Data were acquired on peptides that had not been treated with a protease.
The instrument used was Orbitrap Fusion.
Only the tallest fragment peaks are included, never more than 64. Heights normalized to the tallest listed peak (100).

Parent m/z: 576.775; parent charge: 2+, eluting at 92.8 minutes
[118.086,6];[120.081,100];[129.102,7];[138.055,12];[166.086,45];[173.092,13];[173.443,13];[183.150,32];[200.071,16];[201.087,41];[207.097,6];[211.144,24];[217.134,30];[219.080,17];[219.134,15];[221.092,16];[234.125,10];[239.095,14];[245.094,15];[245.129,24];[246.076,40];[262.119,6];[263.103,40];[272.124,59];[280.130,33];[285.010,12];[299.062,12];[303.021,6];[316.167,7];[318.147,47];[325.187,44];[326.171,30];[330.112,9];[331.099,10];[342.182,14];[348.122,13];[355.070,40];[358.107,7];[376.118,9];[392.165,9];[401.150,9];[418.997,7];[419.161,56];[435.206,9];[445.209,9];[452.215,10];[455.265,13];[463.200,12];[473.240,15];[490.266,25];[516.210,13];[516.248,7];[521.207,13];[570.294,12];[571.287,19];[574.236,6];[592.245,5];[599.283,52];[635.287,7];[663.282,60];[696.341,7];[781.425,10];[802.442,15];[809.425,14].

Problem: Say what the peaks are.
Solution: imm. F = 120.081; y1 = 166.086; a2 = 173.092; b2 = 201.087; y2-H2O = 262.119; y2-NH3 = 263.103; b3 = 272.124; y2 = 280.130; int. PLN = 325.187; int. EAM(+15.99)-H2O = 330.112; int. PFP = 342.182; int. EAM(+15.99) = 348.122; int. M(+15.99)PF = 392.165; b4-H2O = 401.150; b4 = 419.161; b5-CH4SO = 452.215; int. PFPL = 455.265; int. AM(+15.99)PF = 463.200; y4-NH3 = 473.240; y4 = 490.266; b5 = 516.210; b6-CH4SO = 599.283; a6 = 635.287; b6 = 663.282; b8-CH4SO = 809.425

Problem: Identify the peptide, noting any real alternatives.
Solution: AEAM(+15.99)PFPLNF - 0.99